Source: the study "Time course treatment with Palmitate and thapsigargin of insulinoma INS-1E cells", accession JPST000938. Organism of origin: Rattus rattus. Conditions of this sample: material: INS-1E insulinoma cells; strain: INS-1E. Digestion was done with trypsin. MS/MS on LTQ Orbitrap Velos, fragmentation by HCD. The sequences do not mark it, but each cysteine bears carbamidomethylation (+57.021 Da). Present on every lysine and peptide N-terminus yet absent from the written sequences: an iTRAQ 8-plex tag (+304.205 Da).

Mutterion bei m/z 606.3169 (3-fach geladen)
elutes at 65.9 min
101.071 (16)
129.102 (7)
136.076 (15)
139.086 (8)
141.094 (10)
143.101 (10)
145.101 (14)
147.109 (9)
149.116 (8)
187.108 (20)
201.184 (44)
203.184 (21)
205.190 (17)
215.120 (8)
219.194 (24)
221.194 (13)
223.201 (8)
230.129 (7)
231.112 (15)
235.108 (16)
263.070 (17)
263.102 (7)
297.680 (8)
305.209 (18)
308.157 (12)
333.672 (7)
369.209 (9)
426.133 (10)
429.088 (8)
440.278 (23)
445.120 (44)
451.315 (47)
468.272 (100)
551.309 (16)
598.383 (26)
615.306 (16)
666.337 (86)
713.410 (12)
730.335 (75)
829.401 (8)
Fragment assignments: {"451.315": "y1", "598.383": "y2", "713.410": "y3", "468.272": "b1", "615.306": "b2", "730.335": "b3", "829.401": "b4", "551.309": "b2-CH4SO", "666.337": "b3-CH4SO", "440.278": "a1", "235.108": "int. FD-CO", "263.070": "int. M[+15.9949]D", "263.102": "int. FD", "101.071": "immonium Q", "136.076": "immonium Y", "305.209": "cleaved tag"}
Candidate: YM[+15.9949]DVQFDFK
Conf.: 70%
Close rivals: YM[+15.9949]DINFDFK (confidence 30%)
Another sequence also explains some of the peaks.